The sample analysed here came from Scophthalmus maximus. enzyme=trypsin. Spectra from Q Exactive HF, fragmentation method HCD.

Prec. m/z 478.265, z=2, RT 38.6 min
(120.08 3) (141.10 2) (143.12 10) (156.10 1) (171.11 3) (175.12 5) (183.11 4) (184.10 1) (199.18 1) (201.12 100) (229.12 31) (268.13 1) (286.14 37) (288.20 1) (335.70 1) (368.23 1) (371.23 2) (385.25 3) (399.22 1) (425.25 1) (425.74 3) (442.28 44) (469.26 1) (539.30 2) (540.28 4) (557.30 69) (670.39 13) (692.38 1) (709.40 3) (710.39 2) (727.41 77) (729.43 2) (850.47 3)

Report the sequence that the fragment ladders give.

Charge 2+ and m/z 478.265 put the neutral mass of the precursor at 954.515 Da.

From the C-terminus, the y series, with water plus one proton (19.018) as its origin:
y1 175.12: +156.10 = R
y2 288.20: +113.08 = L/I
y3 385.25: +97.05 = P
y4 442.28: +57.03 = G
y5 557.30: +115.02 = a gap consistent with D
y6 670.39: +113.09 = L/I
y7 727.41: +57.02 = G
Final y -> MH+: 228.11 = a mass that would fit D + L/I, or E + V, or M + P

We read the b series from the N-terminus, starting from a proton (1.007):
b2 229.12: +228.11 = a mass that would fit D + L/I, or E + V, or M + P
b3 286.14: +57.02 = G
b4 399.22: +113.08 = L/I

These steps get as far as <228.11>GL<115.02>GPLR, leaving the gaps open. Read L as L or I.

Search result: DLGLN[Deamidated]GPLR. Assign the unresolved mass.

Gap 228.11 -> DL (228.111)
Gap 115.02 -> N[Deamidated] (115.027)
Calculated mass 954.513 Da; observed 954.515 Da.

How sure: near certain, 99%
Annotated peaks: 175.12 y1, 288.20 y2, 385.25 y3, 442.28 y4, 557.30 y5, 670.39 y6, 335.70 y6 2+, 727.41 y7, 229.12 b2, 286.14 b3, 399.22 b4, 368.23 y3-NH3, 425.25 y4-NH3, 540.28 y5-NH3, 268.13 b3-H2O, 201.12 a2, 371.23 a4, 469.26 precursor-H2O 2+, 143.12 int(LG-CO), 171.11 int(LG)